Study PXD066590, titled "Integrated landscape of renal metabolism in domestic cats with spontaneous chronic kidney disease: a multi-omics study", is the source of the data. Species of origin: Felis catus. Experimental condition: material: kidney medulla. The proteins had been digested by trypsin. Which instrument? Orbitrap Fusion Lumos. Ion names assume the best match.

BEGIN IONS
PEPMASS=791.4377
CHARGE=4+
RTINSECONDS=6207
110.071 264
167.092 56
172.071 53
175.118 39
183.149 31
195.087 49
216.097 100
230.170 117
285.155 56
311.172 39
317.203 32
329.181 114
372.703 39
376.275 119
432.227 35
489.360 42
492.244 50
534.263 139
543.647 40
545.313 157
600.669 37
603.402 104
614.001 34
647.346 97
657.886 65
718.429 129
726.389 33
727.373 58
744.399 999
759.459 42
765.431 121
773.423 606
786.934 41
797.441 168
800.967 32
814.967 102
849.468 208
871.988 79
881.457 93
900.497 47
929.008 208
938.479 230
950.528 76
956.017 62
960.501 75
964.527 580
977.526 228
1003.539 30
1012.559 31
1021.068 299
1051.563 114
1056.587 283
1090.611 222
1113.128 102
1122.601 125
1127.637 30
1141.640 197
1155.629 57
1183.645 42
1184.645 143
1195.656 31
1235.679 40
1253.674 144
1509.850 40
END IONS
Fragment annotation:
110.071	imm. H
167.092	int GH-CO
172.071	int NG
175.118	y_1
195.087	int GH
216.097	int TN
230.170	whole tag
317.203	b_1
372.703	y_8++
432.227	y_9-H2O++
534.263	y_6
545.313	b_3
647.346	y_7
657.886	b_8++
726.389	y_8-H2O
727.373	y_8-NH3
744.399	y_8
765.431	b_10++
773.423	b_5
786.934	precursor-H2O++++
797.441	y_23+++
814.967	b_11++
871.988	b_12++
881.457	y_9
900.497	b_13++
929.008	b_14++
938.479	y_10
956.017	b_15-NH3++
964.527	b_15++
1012.559	b_16-NH3++
1021.068	b_16++
1051.563	y_11
1056.587	b_17++
1113.128	b_18++
1122.601	y_12
1141.640	b_19++
1195.656	y_23++
1235.679	y_13
Putative peptide: (+229.16)-SLDLDPSK(+229.16)TNVNGGAIALGHPLGGSGTR
Chance of being right: 0.99
Could also be: none in contention
Intensity explained: 73%
Bonds covered: 18 of 27
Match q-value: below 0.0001
Protein match: Acetyl-CoA acyltransferase 2 (ACAA2, A0ABI7Y556)
Location: 333-360
Order not fixed by the main ion series: L2-D3, L4-D5, P6-K8, T9-N10, G23-T27